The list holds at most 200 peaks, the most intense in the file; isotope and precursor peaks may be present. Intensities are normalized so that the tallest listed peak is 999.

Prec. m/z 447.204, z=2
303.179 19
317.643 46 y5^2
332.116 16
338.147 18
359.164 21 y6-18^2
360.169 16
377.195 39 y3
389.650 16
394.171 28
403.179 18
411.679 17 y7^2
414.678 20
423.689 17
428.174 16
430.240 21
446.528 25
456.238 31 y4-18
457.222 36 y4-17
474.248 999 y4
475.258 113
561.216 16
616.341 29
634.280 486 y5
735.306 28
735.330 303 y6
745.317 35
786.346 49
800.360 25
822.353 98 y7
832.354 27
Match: ASTC[+57.0215]PMAR
Est. probability: 0.99
Modified residues: carbamidomethylation on C4
Chemical formula: C34H60N12O12S2
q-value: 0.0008
Protein match: Uncharacterized protein (A0A6M4B9X5)
Neutral mass: 892.393 Da
Order not shown by the fragments: M6-R8

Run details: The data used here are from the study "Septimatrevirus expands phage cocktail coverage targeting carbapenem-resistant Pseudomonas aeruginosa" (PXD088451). Proteins were digested with trypsin. Acquisition instrument: timsTOF HT.